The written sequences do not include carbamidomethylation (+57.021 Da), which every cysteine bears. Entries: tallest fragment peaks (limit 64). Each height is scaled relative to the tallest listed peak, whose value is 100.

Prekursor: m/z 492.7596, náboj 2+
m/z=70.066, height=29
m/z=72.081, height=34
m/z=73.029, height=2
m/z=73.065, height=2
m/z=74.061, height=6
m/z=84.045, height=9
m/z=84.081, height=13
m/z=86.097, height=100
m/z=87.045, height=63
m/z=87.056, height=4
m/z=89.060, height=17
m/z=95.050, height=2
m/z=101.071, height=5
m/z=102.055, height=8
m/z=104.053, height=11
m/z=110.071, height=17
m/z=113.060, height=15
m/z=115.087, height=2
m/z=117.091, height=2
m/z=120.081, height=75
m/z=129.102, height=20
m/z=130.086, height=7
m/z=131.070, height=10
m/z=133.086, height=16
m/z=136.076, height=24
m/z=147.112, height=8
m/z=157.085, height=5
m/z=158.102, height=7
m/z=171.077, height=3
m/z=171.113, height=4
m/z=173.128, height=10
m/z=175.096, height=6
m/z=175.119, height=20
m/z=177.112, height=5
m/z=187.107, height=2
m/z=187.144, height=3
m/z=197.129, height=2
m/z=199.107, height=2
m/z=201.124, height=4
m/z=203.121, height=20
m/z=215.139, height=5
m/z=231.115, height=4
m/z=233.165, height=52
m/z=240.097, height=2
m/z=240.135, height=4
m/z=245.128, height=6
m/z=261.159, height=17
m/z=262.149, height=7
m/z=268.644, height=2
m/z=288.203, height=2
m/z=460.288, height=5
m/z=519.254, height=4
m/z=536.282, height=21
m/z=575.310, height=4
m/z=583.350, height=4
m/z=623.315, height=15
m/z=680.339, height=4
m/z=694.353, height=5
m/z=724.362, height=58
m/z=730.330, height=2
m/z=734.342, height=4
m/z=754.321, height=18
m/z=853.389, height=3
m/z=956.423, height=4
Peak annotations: 175.12 y1+ +R, 536.28 y4+ +PTY, 268.64 y4++, 623.32 y5+ +S, 724.36 y6+ +T, 261.16 b2+ +FL, 519.25 y4-NH3+, 233.17 a2+, 171.11 internal PT-CO, 187.14 internal LT-CO, 197.13 internal LT-H2O, 199.11 internal PT, 215.14 internal LT, 70.07 immonium P, 74.06 immonium T, 86.10 immonium L/I, 120.08 immonium F, 136.08 immonium Y
Possible peptides:
1) FLTSPTYR 0.95
Mods: none
Monoisotopic mass: 983.5076 Da
Precursor mass error: -3.0 ppm
Intensity explained: 52%
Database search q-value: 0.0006
Species: Mus musculus
Neutral mass: 983.505 Da

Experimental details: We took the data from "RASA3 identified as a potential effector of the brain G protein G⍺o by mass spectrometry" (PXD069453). The sample comes from Mus musculus. The enzyme used for digestion was trypsin. Spectra from Q Exactive Plus.